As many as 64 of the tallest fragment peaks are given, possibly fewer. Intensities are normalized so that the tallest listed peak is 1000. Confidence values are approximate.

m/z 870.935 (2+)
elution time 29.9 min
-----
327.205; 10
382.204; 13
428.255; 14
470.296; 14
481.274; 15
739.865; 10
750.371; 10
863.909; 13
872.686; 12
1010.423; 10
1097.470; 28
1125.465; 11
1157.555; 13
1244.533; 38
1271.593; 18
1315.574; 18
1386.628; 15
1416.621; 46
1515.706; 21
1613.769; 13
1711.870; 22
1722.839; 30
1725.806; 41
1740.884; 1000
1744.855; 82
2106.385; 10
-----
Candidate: KLLDNWDSVTSTFSK
Probability: 60%
Other candidates: something else, 40%
Peak assignments: 470.296 -> b4, 1157.555 -> y10, 1271.593 -> y11, 1386.628 -> y12, 1740.884 -> parent

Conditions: Sample species: Homo sapiens. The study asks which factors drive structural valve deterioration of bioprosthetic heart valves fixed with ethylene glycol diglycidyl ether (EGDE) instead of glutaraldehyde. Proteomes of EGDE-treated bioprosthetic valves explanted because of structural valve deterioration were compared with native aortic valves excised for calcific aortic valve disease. Digestion was done with trypsin. Mass spectrometer used: maXis.